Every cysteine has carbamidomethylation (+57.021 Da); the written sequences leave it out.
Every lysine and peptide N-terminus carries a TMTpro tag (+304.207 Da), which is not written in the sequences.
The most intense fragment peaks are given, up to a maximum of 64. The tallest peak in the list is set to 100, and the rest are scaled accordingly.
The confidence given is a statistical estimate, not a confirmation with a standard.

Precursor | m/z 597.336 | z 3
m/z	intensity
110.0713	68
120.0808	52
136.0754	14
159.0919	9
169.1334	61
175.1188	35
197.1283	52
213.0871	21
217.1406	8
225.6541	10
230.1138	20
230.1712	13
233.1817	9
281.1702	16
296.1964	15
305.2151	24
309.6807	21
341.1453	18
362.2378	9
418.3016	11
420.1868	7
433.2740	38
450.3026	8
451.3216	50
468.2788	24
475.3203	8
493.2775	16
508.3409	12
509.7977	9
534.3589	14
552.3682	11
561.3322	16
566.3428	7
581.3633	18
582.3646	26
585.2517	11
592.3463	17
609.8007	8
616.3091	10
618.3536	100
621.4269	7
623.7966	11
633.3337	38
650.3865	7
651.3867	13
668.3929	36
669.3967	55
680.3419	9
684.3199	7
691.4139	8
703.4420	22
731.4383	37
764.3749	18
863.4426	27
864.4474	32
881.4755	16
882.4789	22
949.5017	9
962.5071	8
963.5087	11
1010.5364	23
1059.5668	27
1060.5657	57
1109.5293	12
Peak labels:
ion	m/z
y1 +R	175.1188
y5	633.3337
y6 +M	764.3749
y7 +V	863.4426
y8 +V	962.5071
y9 +P	1059.5668
b1 +Q	433.2740
b2 +Q	561.3322
b3 +G	618.3536
b4 +L	731.4383
y3-NH3	420.1868
y5-NH3	616.3091
a4	703.4420
internal-PVV	296.1964
immonium F	120.0808
tag ion	305.2151
Rank 1: QQGLPVVMPVFDR, probability 0.99
Theoretical neutral mass: 1788.9881 Da
Source protein: High affinity cAMP-specific and IBMX-insensitive 3',5'-cyclic phosphodiesterase 8A (PDE8A, O60658)
Precursor neutral mass: 1788.986 Da

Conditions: Organism(s): Homo sapiens. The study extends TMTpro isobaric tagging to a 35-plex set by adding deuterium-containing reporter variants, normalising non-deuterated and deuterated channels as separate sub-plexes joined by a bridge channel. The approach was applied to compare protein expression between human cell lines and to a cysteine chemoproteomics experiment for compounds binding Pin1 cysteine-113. Sample details: material: cells. Enzyme used for proteolysis: trypsin. Tandem mass spectra were obtained by HCD.